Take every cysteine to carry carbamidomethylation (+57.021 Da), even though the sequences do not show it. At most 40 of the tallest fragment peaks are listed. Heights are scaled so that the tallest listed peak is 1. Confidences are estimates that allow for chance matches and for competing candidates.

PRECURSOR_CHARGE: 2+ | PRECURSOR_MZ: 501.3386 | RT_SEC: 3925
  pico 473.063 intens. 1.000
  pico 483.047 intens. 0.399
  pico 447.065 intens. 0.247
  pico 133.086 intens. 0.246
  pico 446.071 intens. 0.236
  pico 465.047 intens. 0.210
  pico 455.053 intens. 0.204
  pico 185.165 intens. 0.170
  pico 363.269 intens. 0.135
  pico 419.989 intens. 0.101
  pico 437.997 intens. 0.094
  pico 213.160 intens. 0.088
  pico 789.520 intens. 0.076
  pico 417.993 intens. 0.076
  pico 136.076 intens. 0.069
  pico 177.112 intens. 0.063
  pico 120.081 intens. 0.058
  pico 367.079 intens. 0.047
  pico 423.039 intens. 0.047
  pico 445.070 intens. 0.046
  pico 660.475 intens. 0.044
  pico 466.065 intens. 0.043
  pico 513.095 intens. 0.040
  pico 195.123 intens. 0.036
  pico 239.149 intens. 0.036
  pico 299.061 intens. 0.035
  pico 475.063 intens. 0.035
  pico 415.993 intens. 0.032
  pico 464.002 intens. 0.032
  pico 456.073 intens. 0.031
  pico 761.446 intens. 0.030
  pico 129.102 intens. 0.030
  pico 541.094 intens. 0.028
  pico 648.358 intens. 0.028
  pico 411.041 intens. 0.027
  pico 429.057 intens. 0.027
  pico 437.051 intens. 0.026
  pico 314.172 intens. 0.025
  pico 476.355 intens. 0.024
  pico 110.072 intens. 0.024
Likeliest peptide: VLEALLPLK[+6.0201]
Confidence in the match: tentative
Neutral mass: 1000.663 Da
Interpreted peaks: {"a2": 185.165, "y3": 363.269, "b2": 213.160, "y7": 789.520, "y6": 660.475, "y4": 476.355}

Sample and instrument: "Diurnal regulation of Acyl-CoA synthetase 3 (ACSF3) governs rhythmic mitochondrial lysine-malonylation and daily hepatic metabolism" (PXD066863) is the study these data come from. Sample species: Mus musculus. Sample conditions: material: liver; genotype: Acsf3 knockdown (sh-Acsf3); time: 21 hour; extract: anti-malonyl-lysine antibody enrichment; spike-in: heavy SILAC liver reference mix. Digestion enzyme: trypsin. The measurements used Orbitrap Exploris 480 as the mass spectrometer and HCD for fragmentation.